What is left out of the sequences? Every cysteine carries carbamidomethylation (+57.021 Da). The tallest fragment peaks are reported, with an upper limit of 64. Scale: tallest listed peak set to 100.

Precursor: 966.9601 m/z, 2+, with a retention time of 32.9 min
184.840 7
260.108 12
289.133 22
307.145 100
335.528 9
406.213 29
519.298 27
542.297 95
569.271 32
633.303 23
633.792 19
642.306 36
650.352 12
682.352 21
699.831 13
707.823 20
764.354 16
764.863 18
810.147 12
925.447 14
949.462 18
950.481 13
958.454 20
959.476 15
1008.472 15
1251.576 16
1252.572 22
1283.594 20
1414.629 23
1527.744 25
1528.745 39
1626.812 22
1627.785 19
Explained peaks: 307.145 [y2 +CK], 406.213 [y3 +V], 519.298 [y4 +L], 1251.576 [y11], 569.271 [b5], 682.352 [b6 +I], 925.447 [b8 +NE], 1283.594 [b12], 642.306 [b12^2], 1414.629 [b13 +M], 707.823 [b13^2], 764.354 [b14^2 +L], 289.133 [y2-H2O], 633.303 [y5-NH3], 633.792 [b12-NH3^2], 958.454 [parent-NH3^2], 260.108 [internal VC], 1252.572 [y11 M+1]
Sequence: KSSEHINEGETAMLVCK
Probability correct: 0.90
PTMs: only the fixed ones | Molecular formula: C79H133N23O29S2 | Theoretical neutral mass: 1931.9081 Da | Cleavages seen: 7 of 16 | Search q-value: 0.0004 | Precursor neutral mass: 1931.906 Da

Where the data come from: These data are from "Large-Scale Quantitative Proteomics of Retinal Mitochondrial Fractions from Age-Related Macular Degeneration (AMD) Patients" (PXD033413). Material from Homo sapiens was analysed. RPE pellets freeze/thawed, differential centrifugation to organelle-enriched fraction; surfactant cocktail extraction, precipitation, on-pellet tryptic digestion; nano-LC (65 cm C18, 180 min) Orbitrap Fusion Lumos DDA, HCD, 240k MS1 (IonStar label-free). Sample conditions: material: retinal pigment epithelium, organelle-enriched fraction; clinical group: early AMD (Minnesota Grading System stage 2). The proteins were cleaved with trypsin. Instrument = Orbitrap Fusion Lumos.